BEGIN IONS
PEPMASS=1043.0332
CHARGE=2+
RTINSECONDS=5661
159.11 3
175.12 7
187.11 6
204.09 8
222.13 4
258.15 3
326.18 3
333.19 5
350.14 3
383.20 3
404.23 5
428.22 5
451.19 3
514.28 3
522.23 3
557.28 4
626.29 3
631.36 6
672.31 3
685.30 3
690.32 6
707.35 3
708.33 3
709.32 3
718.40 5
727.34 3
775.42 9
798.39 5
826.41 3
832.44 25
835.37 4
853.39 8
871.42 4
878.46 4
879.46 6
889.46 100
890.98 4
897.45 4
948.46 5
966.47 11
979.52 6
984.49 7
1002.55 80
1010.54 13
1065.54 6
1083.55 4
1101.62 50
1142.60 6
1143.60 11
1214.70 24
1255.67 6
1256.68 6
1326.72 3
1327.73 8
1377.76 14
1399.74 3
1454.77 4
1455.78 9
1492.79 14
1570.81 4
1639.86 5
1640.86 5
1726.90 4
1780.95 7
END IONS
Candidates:
  SVATSFDYLVIGGGSGGLASAR (confident, 99%)
Elemental formula: C91H145N25O31
Theoretical neutral mass: 2084.0538 Da
Error: -1.0 ppm
Intensity explained: 70%
Order not fixed by the main ion series: S1-V2, G16-L18, S20-A21
Peak identities: 159.11 (a2); 175.12 (y1); 187.11 (b2); 258.15 (b3); 333.19 (y3); 350.14 (int SFD); 404.23 (y4); 428.22 (b5-H2O); 451.19 (int TSFD); 631.36 (y7); 690.32 (b7-H2O); 708.33 (b7); 718.40 (y8); 775.42 (y9); 832.44 (y10); 853.39 (b8-H2O); 889.46 (y11); 966.47 (b9-H2O); 1002.55 (y12); 1065.54 (b10-H2O); 1083.55 (b10); 1101.62 (y13); 1214.70 (y14); 1377.76 (y15); 1492.79 (y16); 1639.86 (y17); 1640.86 (y17 isotope); 1726.90 (y18)

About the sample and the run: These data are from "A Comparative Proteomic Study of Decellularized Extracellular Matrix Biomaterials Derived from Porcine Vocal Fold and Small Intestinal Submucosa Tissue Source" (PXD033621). Species sampled: Sus scrofa. Digestion of the proteins employed trypsin. MS/MS acquired on Orbitrap Fusion.